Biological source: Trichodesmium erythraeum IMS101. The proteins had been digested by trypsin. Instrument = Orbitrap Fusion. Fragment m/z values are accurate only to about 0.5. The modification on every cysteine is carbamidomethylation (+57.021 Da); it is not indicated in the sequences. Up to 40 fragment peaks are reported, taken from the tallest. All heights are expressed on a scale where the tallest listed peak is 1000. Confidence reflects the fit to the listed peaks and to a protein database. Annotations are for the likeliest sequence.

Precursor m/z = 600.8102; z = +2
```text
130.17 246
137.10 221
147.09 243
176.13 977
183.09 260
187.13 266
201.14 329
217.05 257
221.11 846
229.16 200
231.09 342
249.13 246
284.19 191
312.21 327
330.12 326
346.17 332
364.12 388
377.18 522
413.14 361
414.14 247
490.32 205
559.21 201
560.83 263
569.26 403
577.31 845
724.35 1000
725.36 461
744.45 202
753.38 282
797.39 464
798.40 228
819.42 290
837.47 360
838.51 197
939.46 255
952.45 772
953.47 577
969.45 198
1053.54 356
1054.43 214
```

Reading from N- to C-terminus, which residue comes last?
K (lysine).

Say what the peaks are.
724.35 y6; 221.11 a2; 577.31 y5; 952.45 y8; 953.47 y8 isotope; 377.18 y3; 725.36 y6 isotope; 364.12 b3; 837.47 y7; 1053.54 y9; 231.09 b2-H2O; 346.17 b3-H2O; 819.42 y7-H2O; 249.13 b2; 147.09 y1; 490.32 y4; 559.21 y5-H2O; 838.51 y7 isotope

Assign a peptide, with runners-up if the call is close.
#1 FTDLFSLTEK, probability 99%

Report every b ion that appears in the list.
b2 and b3.

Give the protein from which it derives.
Monooxygenase, FAD-binding (Tery_4265, Q10WW2), residues 65 to 74.